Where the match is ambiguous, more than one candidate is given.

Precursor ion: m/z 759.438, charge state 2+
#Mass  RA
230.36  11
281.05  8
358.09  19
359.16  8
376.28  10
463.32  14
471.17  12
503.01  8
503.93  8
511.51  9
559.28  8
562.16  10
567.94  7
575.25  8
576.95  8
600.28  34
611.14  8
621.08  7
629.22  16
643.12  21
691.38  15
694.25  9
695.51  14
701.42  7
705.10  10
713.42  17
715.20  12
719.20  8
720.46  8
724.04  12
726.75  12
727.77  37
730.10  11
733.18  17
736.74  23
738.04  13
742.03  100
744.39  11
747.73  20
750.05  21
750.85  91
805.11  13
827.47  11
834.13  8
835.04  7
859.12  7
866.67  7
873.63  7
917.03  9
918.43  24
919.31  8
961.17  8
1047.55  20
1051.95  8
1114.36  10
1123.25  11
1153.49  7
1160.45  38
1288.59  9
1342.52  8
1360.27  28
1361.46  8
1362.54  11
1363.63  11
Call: [+229.1629]-QIEINNNSK[+229.1629]
Match confidence: 50%
Other possibilities: [+229.1629]-QLEINNNSK[+229.1629] (50%)
The I/L forms fit the peaks equally well.
Fragment matches (best match): 750.85 = precursor-H2O++, 1160.45 = y8, 600.28 = b3, 918.43 = y6, 1047.55 = y7, 358.09 = b1, 713.42 = b4, 691.38 = y4, 463.32 = y2, 471.17 = b2, 827.47 = b5, 376.28 = y1, 559.28 = y3-H2O, 919.31 = y6 iso1

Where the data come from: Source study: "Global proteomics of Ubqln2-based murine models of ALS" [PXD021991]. Species in the dataset: Homo sapiens and Mus musculus. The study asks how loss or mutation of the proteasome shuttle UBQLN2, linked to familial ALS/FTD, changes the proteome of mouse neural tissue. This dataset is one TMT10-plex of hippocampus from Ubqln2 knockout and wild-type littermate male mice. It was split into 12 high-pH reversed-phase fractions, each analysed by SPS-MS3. Conditions of this sample: material: hippocampus; tmt channels: Ubqln2 knockout and wild type littermates mixed; method: TMT10-plex SPS-MS3, Orbitrap Fusion; fraction: 6. Digested with trypsin. Ions fragmented via CID. MS2 resolution: low (0.5 m/z tolerance).